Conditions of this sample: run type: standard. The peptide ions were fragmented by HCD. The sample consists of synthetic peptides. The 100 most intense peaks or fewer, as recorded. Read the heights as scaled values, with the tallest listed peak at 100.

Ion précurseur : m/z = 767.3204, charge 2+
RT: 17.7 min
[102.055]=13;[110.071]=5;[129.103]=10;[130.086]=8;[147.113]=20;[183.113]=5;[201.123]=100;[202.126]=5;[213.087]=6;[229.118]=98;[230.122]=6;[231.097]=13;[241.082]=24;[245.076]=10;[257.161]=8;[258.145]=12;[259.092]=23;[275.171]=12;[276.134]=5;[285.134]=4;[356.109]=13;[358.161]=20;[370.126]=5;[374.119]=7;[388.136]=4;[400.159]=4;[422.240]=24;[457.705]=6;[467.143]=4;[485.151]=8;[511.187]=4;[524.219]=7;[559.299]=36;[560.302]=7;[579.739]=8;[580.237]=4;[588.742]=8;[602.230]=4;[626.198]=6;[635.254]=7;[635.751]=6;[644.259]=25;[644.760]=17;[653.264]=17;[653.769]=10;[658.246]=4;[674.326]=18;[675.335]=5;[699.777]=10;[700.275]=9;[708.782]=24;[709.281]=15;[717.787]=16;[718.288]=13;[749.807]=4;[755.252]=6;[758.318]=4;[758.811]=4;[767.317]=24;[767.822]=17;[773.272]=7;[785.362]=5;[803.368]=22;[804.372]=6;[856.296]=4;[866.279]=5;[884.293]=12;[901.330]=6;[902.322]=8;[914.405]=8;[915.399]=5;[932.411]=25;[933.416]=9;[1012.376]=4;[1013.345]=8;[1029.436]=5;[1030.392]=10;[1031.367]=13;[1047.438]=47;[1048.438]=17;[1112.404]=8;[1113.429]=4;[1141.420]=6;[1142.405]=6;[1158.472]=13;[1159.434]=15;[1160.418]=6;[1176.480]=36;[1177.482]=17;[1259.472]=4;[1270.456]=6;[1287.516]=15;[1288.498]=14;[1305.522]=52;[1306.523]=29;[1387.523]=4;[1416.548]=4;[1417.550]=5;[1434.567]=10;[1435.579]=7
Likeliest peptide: VEEEDEEDHFQK
Posterior probability: 99%
Intensity explained: 84%; Neutral mass: 1532.626 Da; Order not fixed by the main ion series: none
What each peak is:
102.055 immonium E
110.071 immonium H
129.103 y1-H2O
130.086 y1-NH3
147.113 y1
201.123 a2
202.126 a2 isotope
229.118 b2
230.122 b2 isotope
231.097 int(EE-CO)
241.082 int(EE-H2O)
245.076 int(ED)
257.161 y2-H2O
258.145 y2-NH3
259.092 int(EE)
275.171 y2
276.134 int(FQ)
285.134 int(HF)
356.109 int(EED-H2O)
358.161 b3
370.126 int(EEE-H2O)
374.119 int(EED)
388.136 int(EEE)
400.159 int(DHF)
422.240 y3
457.705 y7-H2O^2
524.219 y8^2
559.299 y4
560.302 y4 isotope
579.739 y9-H2O^2
580.237 y9-H2O^2 isotope
588.742 y9^2
602.230 b5
644.259 y10-H2O^2
644.760 y10-H2O^2 isotope
653.264 y10^2
653.769 y10^2 isotope
674.326 y5
708.782 y11-H2O^2
709.281 y11-H2O^2 isotope
717.787 y11^2
718.288 y11^2 isotope
758.318 precursor-H2O^2
758.811 precursor-NH3^2
767.317 precursor^2
767.822 precursor^2 isotope
785.362 y6-H2O
803.368 y6
804.372 y6 isotope
914.405 y7-H2O
932.411 y7
933.416 y7 isotope
1029.436 y8-H2O
1047.438 y8
1048.438 y8 isotope
1112.404 b9
1158.472 y9-H2O
1176.480 y9
1177.482 y9 isotope
1259.472 b10
1287.516 y10-H2O
1288.498 y10-NH3
1305.522 y10
1306.523 y10 isotope
1387.523 b11
1416.548 y11-H2O
1417.550 y11-NH3
1434.567 y11
1435.579 y11 isotope